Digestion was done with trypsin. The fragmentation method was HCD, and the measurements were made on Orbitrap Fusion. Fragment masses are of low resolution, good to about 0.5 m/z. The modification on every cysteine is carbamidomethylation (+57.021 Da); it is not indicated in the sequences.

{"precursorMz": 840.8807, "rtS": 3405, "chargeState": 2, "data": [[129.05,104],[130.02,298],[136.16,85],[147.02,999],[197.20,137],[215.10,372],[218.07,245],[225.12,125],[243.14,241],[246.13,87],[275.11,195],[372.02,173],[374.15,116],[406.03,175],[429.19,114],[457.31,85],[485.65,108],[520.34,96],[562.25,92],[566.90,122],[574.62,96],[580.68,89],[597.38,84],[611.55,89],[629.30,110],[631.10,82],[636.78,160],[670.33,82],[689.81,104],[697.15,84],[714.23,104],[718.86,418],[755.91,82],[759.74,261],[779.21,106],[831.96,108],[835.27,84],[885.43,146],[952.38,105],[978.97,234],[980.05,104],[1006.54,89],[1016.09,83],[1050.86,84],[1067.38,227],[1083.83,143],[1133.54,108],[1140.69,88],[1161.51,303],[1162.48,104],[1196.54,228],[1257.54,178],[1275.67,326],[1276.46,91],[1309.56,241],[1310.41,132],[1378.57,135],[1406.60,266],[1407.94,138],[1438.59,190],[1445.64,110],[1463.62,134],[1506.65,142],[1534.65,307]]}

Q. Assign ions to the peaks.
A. {"y(1)": 147.02, "a(2)": 215.10, "b(10)": 1275.67, "b(13)": 1534.65, "b(9)": 1161.51, "y(1)-NH3": 130.02, "b(11)": 1406.60, "y(2)": 218.07, "b(2)": 243.14, "y(11)": 1309.56, "y(10)": 1196.54, "y(9)": 1067.38, "y(3)": 275.11, "y(12)": 1438.59, "b(10)-H2O": 1257.54, "y(4)": 406.03, "b(3)": 372.02, "b(7)": 885.43, "a(13)": 1506.65, "a(11)": 1378.57, "b(12)": 1463.62, "y(11) isotope": 1310.41, "b(2)-H2O": 225.12, "b(12)-H2O": 1445.64, "p-H2O 2+": 831.96, "a(9)": 1133.54, "y(8)": 952.38, "b(9) isotope": 1162.48, "y(1)-H2O": 129.05, "a(4)": 457.31}

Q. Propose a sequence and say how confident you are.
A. EIELEDRFENMGAQ 99%

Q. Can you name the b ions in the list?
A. b2, b3, b7, b9, b10, b11, b12 and b13.